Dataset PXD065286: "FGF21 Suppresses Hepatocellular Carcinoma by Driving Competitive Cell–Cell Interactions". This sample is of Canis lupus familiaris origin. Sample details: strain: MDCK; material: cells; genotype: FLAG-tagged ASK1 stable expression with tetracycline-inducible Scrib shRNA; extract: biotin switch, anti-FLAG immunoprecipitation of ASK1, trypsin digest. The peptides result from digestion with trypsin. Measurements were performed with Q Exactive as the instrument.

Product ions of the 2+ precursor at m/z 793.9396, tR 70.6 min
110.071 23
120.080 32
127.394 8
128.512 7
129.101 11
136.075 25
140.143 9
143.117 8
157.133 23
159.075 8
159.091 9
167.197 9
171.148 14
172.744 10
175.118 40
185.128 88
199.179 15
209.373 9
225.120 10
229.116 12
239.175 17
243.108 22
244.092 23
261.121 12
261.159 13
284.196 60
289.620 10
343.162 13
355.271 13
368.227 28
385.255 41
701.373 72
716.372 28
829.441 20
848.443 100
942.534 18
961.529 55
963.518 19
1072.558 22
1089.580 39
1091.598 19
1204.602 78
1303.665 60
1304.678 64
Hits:
#1 LAVVDQLFGMQPIR (confident, 99%)
Modifications: none; Explained intensity: 70%; Cleavages seen: 9 of 13; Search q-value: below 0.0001; Protein: Asparagine synthetase [glutamine-hydrolyzing] (ASNS, A0A8P0PR34); Location: 50-63; Protein's organism: Canis lupus; Observed mass: 1585.865 Da
Assigned peaks:
120.080 → F immonium
157.133 → a2
175.118 → y1
185.128 → b2
244.092 → int(DQ)
261.159 → int(LF)
284.196 → b3
343.162 → int(VDQ)
368.227 → y3-17
385.255 → y3
701.373 → y6
848.443 → y7
961.529 → y8
1072.558 → y9-17
1089.580 → y9
1204.602 → y10
1303.665 → y11
1304.678 → y11 M+1